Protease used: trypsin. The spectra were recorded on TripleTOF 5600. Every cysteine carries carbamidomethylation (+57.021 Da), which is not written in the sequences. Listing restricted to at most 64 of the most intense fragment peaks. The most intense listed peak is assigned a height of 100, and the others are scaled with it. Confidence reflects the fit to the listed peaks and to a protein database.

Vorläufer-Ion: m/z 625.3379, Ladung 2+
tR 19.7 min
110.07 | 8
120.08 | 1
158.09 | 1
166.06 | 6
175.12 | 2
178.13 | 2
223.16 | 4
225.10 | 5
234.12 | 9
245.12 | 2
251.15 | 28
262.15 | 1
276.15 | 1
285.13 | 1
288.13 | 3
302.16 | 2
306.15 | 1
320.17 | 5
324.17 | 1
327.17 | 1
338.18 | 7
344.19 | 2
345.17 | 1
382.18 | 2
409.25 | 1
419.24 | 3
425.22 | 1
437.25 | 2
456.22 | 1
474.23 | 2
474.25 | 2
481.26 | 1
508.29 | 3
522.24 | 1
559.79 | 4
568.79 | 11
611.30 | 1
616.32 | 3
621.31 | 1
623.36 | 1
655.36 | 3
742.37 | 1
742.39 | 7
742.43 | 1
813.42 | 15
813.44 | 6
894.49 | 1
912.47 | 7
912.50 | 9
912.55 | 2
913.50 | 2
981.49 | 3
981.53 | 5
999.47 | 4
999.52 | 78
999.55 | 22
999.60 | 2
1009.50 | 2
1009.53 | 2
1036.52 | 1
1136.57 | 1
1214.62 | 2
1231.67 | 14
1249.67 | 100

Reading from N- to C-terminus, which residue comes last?
Arginine, i.e. R.

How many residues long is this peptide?
11 residues in total.

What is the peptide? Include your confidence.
{"IHSVASFFVSR": "99%"}

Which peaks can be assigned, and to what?
175.12 is y1; 262.15 is y2; 655.36 is y5; 813.42 is y7; 912.50 is y8; 999.52 is y9; 1136.57 is y10; 568.79 is y10++; 251.15 is b2; 338.18 is b3; 437.25 is b4; 508.29 is b5; 742.39 is b7; 158.09 is y1-NH3; 245.12 is y2-NH3; 344.19 is y3-NH3; 894.49 is y8-H2O; 981.53 is y9-H2O; 559.79 is y10-H2O++; 320.17 is b3-H2O; 419.24 is b4-H2O; 223.16 is a2; 1249.67 is p; 225.10 is HS internal; 324.17 is HSV internal; 110.07 is Imm-H; 120.08 is Imm-F

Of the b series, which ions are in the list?
b2, b3, b4, b5 and b7.